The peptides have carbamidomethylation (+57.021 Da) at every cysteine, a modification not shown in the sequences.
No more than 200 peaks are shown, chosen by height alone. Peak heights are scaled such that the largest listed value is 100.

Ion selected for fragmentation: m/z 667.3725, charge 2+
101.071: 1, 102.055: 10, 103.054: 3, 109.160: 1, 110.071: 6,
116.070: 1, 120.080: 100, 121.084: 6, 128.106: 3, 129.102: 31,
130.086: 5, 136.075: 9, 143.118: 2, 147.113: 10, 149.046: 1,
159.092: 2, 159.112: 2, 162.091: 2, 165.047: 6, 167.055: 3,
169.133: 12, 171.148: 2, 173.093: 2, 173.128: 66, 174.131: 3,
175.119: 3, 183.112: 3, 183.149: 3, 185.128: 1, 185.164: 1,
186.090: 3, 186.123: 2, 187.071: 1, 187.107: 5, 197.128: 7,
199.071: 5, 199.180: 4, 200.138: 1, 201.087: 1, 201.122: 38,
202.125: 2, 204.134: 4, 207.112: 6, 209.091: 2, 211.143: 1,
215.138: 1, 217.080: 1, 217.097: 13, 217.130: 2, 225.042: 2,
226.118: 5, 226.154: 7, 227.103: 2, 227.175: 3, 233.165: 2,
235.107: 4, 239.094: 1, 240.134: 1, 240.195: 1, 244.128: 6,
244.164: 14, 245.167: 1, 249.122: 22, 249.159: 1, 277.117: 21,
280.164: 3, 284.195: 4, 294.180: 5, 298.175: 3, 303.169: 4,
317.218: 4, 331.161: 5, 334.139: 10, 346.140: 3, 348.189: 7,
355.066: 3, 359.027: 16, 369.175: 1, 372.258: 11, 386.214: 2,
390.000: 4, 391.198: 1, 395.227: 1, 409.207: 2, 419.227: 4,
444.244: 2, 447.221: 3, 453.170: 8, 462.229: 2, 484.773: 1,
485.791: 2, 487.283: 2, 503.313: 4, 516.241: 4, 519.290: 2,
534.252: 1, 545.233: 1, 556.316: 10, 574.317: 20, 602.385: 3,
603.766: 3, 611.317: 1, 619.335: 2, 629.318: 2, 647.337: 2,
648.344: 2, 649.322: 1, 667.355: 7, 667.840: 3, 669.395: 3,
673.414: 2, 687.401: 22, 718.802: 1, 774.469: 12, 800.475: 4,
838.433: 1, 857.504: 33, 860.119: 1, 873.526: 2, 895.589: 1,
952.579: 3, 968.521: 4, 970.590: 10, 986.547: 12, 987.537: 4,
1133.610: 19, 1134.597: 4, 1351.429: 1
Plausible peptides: {"SLFEGLISDKPK": "firm, 99%"}
PTMs: none; Chemical formula: C61H100N14O19; Theoretical neutral mass: 1332.7289 Da; Intensity explained: 63%; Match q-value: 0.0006; Source protein: rRNA biogenesis protein RRP5 (DASC09_036590, A0AAV5QNT4); Observed mass: 1332.730 Da
Peaks accounted for:
- immonium F, 120.080
- a2, 173.128
- b2, 201.122
- y8, 857.504
- y1-H2O, 129.102
- y6, 687.401
- internal-FE-CO, 249.122
- internal-FE, 277.117
- y5, 574.317
- y10, 1133.610
- y2, 244.164
- y9, 986.547
- y3, 372.258
- y1, 147.113
- internal-FEG, 334.139
- immonium E, 102.055
- b3, 348.189
- y2-H2O, 226.154
- internal-DK, 244.128
- immonium F isotope, 121.084
- y1-NH3, 130.086
- internal-SDK, 331.161
- internal-LI-CO, 199.180
- b5-H2O, 516.241
- internal-GLI, 284.195
- y6-H2O, 669.395
- internal-LI, 227.175
- a2 isotope, 174.131
- b2-H2O, 183.112
- internal-LFEG, 447.221
- y4, 487.283
- b2 isotope, 202.125
- internal-ISDK, 444.244
- b6, 647.337
- internal-EG, 187.071
- b5, 534.252
- y2 isotope, 245.167
- y9-H2O 2+, 484.773

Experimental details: The sample derives from Saccharomycopsis capsularis. Sample conditions: strain: CBS5638; material: cells; time: 3 days (vegetative growth); medium: YPD agar. Digestion of the proteins employed trypsin. Acquisition instrument: Q Exactive. Peaks come from MaxQuant's processed lists, in which most multiply charged fragments are given as 1+.